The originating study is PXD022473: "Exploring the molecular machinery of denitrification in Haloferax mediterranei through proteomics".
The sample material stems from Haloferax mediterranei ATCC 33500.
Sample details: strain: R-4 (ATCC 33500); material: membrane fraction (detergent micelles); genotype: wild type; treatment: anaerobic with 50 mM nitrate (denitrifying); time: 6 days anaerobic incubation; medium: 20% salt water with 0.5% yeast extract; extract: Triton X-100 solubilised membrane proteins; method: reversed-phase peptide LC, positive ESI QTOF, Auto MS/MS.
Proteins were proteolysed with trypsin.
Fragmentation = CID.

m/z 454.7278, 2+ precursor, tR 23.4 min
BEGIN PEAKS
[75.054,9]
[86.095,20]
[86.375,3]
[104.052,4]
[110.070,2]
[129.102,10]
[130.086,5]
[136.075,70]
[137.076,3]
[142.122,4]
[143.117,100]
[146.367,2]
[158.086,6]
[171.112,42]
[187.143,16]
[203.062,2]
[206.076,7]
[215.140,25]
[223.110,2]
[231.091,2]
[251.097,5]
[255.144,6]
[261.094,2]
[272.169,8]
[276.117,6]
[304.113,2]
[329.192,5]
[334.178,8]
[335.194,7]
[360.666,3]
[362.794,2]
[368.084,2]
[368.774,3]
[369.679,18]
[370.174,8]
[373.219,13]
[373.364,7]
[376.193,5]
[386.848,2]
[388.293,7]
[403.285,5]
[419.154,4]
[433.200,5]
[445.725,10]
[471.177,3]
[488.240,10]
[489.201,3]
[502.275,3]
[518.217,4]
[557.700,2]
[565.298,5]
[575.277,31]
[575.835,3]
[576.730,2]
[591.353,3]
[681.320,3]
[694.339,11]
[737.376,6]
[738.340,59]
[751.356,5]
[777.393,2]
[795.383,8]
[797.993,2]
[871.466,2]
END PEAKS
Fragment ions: imm. L/I (86.10) | imm. Y (136.08) | imm. Y iso1 (137.08) | a2 (143.12) | b2 (171.11) | y2-NH3 (255.14) | y2 (272.17) | int(SDT) (304.11) | b3 (334.18) | y6-H2O++ (360.67) | y6++ (369.68) | y3 (373.22) | prec-H2O++ (445.73) | y4 (488.24) | b5-H2O (518.22) | y5 (575.28) | y6 (738.34)
Possible peptides:
  GIYSDTPR: 0.98
Modifications: none
Error: +1.2 ppm
Share of listed intensity explained: 63%
Bond coverage: 5 of 7
From protein: A-type ATP synthase subunit C (atpC, I3R1C9)
Position in protein: 111-118
Protein's organism: Haloferax mediterranei
Residues whose order the peaks leave open: G1-I2, P7-R8